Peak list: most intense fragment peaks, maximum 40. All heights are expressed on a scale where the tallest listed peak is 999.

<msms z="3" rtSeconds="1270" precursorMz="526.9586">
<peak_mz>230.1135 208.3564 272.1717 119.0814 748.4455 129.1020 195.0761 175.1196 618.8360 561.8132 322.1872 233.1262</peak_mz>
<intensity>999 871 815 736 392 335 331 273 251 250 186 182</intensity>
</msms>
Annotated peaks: 175.12 (y1 +R), 322.19 (y2 +F), 748.45 (y5 +QK(cam)L), 561.81 (y9(2+)), 618.84 (y10(2+) +N), 230.11 (b2 +TQ)
Call: TQLNSSSLQK(cam)LFR
Confidence in the match: 0.70
Precursor neutral mass: 1577.854 Da

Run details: The sample was prepared from Homo sapiens. Experimental condition: strain: 293A; material: immunopurified MARK2 gel band from transfected cells; genotype: MARK2-K82R (kinase inactive) overexpression. The proteins underwent trypsin digestion. Instrument used: Q Exactive HF. Fragmentation used: HCD.